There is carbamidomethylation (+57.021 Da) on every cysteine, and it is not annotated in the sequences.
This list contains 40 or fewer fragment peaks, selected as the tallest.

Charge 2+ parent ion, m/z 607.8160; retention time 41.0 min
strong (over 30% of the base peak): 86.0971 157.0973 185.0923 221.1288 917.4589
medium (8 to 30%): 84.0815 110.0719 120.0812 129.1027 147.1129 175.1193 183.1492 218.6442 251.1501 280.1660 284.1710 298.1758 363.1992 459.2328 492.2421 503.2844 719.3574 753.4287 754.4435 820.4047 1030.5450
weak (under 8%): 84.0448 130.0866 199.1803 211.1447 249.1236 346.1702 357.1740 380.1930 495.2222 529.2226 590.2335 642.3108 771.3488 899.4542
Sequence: SPLPTSENLEK (prob. 99%)
Modified residues: none | Chemical formula: C52H87N13O20 | Share of listed intensity explained: 66% | Cleavages seen: 6 of 10 | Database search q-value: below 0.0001 | Source protein: Limpet, isoform K (Lmpt, Q7KUQ6) | Position in protein: 901-911 | Order taken from the database: S1-P2, S6-E7, N8-E10
Matched peaks:
* 147.11 = y1
* 503.28 = y4
* 719.36 = y6
* 820.40 = y7
* 917.46 = y8
* 459.23 = y8²⁺
* 1030.55 = y9
* 185.09 = b2
* 298.18 = b3
* 129.10 = y1-H2O
* 130.09 = y1-NH3
* 899.45 = y8-H2O
* 280.17 = b3-H2O
* 157.10 = a2
* 183.15 = int PL-CO
* 211.14 = int PL
* 529.22 = int PTSEN
* 642.31 = int PTSENL
* 84.04 = imm E-H2O
* 84.08 = imm K-NH3
* 86.10 = imm L/I

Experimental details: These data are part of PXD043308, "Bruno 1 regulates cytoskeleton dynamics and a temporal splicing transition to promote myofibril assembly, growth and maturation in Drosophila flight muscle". Species: Drosophila melanogaster. Protease used: trypsin. Acquisition: HCD on Q Exactive HF.